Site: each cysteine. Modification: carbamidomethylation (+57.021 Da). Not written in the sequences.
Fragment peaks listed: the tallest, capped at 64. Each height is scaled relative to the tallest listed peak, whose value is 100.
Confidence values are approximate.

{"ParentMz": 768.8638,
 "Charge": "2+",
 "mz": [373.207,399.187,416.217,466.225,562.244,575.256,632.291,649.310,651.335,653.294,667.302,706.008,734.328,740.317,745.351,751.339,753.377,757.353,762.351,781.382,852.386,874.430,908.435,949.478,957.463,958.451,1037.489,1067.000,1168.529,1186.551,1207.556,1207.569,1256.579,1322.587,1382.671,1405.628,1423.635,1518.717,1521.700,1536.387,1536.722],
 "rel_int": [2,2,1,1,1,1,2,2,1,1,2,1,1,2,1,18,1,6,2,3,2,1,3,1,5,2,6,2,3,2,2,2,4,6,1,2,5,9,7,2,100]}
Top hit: ITDSYK[+72.0211]QYDFGK (0.90)
Calculated mass: 1535.7144 Da
Intensity explained: 64%
Bond coverage: 8 of 11
From protein: Isoleucine--tRNA ligase, mitochondrial (Iars2, Q8BIJ6)
Position in protein: 770-781
Stretches of unproven order: S4-Y5, D9-F10, G11-K12
Matched peaks:
ion	m/z
b4-H2O	399.187
y4	466.225
b5-H2O	562.244
y10-NH3^2	653.294
b10^2	667.302
y6-NH3	740.317
y6	757.353
b7	908.435
y7	957.463
b9-H2O	1168.529
y9	1207.569
y10	1322.587
y11-H2O	1405.628
y11	1423.635
precursor	1536.722

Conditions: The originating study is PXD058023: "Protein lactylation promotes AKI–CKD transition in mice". This one is from Mus musculus. The sample: material: kidney. Proteolytic enzyme: trypsin. Which instrument? timsTOF Pro. Charge deconvolution was applied to those fragments whose charge was readable.